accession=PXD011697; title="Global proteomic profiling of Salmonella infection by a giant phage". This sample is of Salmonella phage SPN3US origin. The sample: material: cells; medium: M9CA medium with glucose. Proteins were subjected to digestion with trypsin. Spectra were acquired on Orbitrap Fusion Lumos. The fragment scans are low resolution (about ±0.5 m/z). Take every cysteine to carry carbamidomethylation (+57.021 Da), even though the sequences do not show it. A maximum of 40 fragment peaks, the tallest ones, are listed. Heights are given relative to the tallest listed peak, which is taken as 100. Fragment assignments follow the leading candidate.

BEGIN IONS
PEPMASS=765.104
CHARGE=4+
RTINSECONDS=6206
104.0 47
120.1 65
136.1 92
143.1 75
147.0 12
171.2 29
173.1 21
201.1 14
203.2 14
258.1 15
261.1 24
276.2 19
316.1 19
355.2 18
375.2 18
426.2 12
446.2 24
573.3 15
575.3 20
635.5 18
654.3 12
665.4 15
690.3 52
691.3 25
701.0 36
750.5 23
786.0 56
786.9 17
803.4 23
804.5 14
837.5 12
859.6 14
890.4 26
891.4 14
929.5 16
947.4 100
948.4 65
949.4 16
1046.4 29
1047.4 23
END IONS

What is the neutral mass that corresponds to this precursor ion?
The m/z less the proton mass (1.00728), all multiplied by 4, is 3056.387 Da.

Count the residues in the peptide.
The peptide has 27 residues.

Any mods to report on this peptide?
Negative.

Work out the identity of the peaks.
147.0 y1
276.2 y2
375.2 y3
446.2 y4
575.3 y5
690.3 y6
803.4 y7
890.4 y8
947.4 y9
1046.4 y10
171.2 b2
573.3 b10++
750.5 b13++
786.0 b14++
859.6 b15++
258.1 y2-H2O
929.5 y9-H2O
143.1 a2
104.0 M immonium
120.1 F immonium
136.1 Y immonium
691.3 y6 iso1
804.5 y7 iso1
891.4 y8 iso1
948.4 y9 iso1
1047.4 y10 iso1

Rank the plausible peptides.
GIMEGEYDHLPEQAFYMVGSIDEAVEK
Assignment confidence: 99%

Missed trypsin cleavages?
The peptide contains none.

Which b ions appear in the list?
b2, b10, b13, b14 and b15.